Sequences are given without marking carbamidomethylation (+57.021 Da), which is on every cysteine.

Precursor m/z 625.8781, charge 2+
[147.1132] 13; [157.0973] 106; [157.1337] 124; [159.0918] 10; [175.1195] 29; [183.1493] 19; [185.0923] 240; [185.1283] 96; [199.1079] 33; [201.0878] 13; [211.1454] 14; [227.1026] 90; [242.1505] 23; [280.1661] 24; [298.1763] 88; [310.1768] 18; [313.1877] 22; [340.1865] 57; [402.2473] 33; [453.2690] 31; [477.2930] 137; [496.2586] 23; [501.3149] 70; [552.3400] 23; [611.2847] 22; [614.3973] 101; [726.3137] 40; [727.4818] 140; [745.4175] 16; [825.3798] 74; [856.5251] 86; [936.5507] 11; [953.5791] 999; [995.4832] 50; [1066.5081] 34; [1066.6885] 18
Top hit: SPIPELIVVQR (secure)
Mods: none
Elemental formula: C57H99N15O16
Calculated mass: 1249.7394 Da
Explained intensity: 80%
Cleavages seen: 8 of 10
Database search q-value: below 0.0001
Measured neutral mass: 1249.742 Da
Marked peaks: 157.10 a2; 175.12 y1; 183.15 int PI-CO; 185.09 b2; 199.11 int PE-CO; 211.15 int PI; 227.10 int PE; 280.17 b3-H2O; 298.18 b3; 340.19 int IPE; 402.25 y3; 453.27 int IPEL; 477.29 y8++; 501.31 y4; 552.34 int PELIV; 614.40 y5; 727.48 y6; 856.53 y7; 936.55 y8-NH3; 953.58 y8
Likely interfering peptide: ALAGIVDDWYK/2 at m/z 625.82, with 147.11 y1; 185.13 b2; 310.18 y2; 313.19 b4; 496.26 y3; 611.28 y4; 726.31 y5; 825.38 y6; 995.48 y8

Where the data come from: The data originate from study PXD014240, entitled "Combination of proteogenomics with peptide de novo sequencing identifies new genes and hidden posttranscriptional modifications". organism=Sordaria macrospora. Sample conditions: strain: R19027 (wild type); genotype: wild type; genome: PRJNA391581; material: mycelium; time: 7 days; medium: BMM liquid medium; method: trypsin digestion, pH 8. For digestion, trypsin was used.